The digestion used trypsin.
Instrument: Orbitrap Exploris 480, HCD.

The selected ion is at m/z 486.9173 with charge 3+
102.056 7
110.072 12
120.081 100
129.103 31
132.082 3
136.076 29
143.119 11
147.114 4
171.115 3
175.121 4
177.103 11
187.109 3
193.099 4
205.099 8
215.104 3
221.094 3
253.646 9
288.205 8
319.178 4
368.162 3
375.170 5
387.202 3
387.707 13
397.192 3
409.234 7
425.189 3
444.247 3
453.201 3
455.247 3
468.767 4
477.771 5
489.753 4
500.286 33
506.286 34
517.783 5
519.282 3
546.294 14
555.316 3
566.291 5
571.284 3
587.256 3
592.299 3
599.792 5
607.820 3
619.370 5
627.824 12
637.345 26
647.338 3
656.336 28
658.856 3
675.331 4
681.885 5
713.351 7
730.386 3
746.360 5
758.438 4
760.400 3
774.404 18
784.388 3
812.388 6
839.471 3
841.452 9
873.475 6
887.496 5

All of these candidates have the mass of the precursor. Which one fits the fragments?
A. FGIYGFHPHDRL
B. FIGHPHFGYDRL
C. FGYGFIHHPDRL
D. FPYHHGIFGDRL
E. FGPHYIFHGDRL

Option C.

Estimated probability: 99%
Fragment annotation: {"110.072": "imm(H)", "120.081": "imm(F)", "136.076": "imm(Y)", "177.103": "a2", "193.099": "internal GY-CO", "205.099": "b2", "221.094": "internal GY", "288.205": "y2", "319.178": "y5 2+", "368.162": "b3", "387.707": "y6 2+", "397.192": "a4", "425.189": "b4", "444.247": "y7 2+", "500.286": "y4", "517.783": "y8 2+", "546.294": "y9 2+", "627.824": "y10 2+", "637.345": "y5", "647.338": "y11-H2O 2+", "656.336": "y11 2+", "774.404": "y6", "887.496": "y7"}